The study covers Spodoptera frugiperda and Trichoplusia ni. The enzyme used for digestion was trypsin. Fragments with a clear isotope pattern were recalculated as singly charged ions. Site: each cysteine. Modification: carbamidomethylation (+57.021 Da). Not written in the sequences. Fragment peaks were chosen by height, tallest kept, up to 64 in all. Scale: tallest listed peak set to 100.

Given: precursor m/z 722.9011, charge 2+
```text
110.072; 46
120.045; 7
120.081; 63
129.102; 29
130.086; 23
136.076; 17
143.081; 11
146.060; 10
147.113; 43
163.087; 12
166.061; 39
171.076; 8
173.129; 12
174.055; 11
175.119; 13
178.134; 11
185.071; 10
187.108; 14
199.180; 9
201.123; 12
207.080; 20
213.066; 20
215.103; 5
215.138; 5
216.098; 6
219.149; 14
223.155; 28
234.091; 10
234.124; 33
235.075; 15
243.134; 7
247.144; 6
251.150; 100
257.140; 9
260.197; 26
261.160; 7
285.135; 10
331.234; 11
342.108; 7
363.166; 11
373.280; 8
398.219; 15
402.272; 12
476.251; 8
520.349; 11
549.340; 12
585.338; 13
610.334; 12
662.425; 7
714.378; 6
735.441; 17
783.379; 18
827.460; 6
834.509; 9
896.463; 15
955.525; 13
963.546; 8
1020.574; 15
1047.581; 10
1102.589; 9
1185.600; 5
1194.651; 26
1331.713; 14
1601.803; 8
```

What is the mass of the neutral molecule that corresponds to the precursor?
1443.788 Da, i.e. (m/z − 1.00728) × 2.

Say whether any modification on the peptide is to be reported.
None.

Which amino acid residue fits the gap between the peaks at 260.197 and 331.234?
With a residue mass of 71.037, alanine (A) matches the gap of 71.037.

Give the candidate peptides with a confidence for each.
LHFDNGVLFAALK (0.99)

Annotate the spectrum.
[(251.150, "b2"), (120.081, "immonium F"), (110.072, "immonium H"), (147.113, "y1"), (129.102, "y1-H2O"), (223.155, "a2"), (260.197, "y2"), (1194.651, "y11"), (130.086, "y1-NH3"), (783.379, "b7"), (398.219, "b3"), (896.463, "b8"), (1331.713, "y12"), (549.340, "y5"), (402.272, "y4"), (331.234, "y3"), (143.081, "AA internal"), (1047.581, "y10"), (285.135, "HF internal"), (257.140, "HF-CO internal"), (261.160, "LF internal"), (662.425, "y6"), (1185.600, "b11")]

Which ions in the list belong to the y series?
y1, y2, y3, y4, y5, y6, y10, y11 and y12.